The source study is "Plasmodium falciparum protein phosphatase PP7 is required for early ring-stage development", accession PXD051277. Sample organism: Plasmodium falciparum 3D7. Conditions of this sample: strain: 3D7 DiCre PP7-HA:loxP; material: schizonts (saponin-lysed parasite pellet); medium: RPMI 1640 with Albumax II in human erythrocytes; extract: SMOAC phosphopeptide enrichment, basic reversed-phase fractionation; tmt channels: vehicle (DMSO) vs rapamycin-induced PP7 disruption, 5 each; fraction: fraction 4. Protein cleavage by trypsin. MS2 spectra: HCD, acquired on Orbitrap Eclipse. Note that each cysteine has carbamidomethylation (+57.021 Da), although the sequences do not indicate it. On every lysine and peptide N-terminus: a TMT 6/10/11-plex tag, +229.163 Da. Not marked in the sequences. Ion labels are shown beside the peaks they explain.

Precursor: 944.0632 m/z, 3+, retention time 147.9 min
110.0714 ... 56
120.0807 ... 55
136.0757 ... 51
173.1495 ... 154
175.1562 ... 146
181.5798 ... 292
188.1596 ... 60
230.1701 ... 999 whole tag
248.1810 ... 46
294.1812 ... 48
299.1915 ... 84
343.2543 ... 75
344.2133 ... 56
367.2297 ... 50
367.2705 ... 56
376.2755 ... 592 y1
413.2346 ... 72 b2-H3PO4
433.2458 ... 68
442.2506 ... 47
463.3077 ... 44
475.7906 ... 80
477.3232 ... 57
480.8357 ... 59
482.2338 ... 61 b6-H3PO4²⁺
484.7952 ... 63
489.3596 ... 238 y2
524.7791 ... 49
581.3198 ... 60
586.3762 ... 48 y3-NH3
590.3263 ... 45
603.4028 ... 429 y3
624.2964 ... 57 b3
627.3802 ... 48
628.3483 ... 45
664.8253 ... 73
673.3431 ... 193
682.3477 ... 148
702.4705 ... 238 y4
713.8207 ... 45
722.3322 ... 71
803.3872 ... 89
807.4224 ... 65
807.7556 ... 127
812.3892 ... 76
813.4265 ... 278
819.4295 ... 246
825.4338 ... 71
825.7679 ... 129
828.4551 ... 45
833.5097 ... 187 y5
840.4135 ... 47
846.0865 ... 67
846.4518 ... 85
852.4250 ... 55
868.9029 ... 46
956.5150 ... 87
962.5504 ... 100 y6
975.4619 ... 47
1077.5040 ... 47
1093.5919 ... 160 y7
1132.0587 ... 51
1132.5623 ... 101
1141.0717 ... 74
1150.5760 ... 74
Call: S(ph)NIS(ph)RNIS(ph)NS(ph)DMEMVNLK (prob. 98%)
Mass error: -0.4 ppm | Bonds covered: 8 of 17 | From protein: Protein CINCH (PF3D7_0407800, Q9U0K8) | Position in protein: 1868-1885 | Residues whose order the peaks leave open: S1-I3, S4-D11